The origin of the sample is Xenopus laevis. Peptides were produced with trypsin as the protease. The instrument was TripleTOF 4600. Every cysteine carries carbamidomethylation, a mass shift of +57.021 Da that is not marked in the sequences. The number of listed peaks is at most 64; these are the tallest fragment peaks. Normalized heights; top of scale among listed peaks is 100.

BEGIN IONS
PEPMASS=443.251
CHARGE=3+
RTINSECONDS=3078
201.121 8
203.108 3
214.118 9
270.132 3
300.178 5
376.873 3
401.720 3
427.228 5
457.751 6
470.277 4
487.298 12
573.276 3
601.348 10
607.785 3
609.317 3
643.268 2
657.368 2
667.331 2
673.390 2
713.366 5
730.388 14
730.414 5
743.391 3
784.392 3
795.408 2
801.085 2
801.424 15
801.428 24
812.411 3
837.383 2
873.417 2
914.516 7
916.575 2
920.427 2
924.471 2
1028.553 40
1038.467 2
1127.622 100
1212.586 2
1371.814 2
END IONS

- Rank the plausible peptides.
  SLVNIAENPSKR
How sure: firm

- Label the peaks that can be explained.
  201.121 -> b2 | 214.118 -> int(VN) | 457.751 -> y8(2+) | 470.277 -> y4-17 | 487.298 -> y4 | 601.348 -> y5 | 713.366 -> y6-17 | 730.388 -> y6 | 784.392 -> y7-17 | 801.424 -> y7 | 914.516 -> y8 | 1028.553 -> y9 | 1127.622 -> y10

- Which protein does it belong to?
  Nuclear pore complex protein Nup153 (nup153.S, A0A1L8FSD4), residues 347 to 358.

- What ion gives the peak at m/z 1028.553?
  You are looking at y9 at m/z 1028.553, which corresponds to the last 9 residues (NIAENPSKR), charge 1+.

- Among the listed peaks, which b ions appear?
  b2.